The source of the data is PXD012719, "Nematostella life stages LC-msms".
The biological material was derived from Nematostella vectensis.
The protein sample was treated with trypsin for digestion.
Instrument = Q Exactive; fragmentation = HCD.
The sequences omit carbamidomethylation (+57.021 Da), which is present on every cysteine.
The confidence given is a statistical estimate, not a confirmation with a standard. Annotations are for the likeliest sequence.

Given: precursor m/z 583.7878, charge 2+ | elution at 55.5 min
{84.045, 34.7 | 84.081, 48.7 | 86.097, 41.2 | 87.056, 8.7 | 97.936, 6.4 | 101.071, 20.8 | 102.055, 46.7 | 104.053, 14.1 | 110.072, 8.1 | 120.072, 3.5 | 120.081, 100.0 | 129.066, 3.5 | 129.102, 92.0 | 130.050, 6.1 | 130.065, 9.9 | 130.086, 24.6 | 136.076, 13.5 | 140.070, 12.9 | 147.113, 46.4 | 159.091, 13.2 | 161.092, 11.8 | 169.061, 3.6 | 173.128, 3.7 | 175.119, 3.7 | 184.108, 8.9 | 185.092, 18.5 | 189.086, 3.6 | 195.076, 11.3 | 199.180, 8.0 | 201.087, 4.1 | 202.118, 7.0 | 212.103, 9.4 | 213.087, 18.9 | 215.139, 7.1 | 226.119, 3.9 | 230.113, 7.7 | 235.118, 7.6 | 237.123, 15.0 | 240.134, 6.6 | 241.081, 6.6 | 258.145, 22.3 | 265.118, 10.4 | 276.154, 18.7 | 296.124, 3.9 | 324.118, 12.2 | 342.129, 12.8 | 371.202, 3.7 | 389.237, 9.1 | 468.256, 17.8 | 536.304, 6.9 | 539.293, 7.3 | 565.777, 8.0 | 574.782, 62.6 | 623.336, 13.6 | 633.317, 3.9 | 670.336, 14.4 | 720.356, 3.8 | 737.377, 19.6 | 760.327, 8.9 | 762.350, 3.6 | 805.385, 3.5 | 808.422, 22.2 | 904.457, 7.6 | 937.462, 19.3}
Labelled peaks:
- immonium E-H2O, 84.045
- immonium K-NH3, 84.081
- immonium L/I, 86.097
- immonium N, 87.056
- a1, 101.071
- immonium E, 102.055
- immonium F, 120.081
- y1-H2O, 129.102
- y1-NH3, 130.086
- y1, 147.113
- internal EA, 201.087
- a2, 202.118
- b2-H2O, 212.103
- b2-NH3, 213.087
- b2, 230.113
- y2-H2O, 258.145
- y2, 276.154
- b3-NH3, 342.129
- y3, 389.237
- y4, 536.304
- p-H2O++, 574.782
- y5, 623.336
- y6-NH3, 720.356
- y6, 737.377
- b7-H2O, 760.327
- y7, 808.422
- y8, 937.462
Candidate: QTEANSFLEK - 99%
Explained intensity: 70%
Backbone bonds with an ion: 8 of 9
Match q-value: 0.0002
Source protein: Proteasome subunit alpha type (NEMVEDRAFT_v1g238636, A7RIX7)
Organism: Nematostella vectensis
Residues the ladder does not order: Q1-T2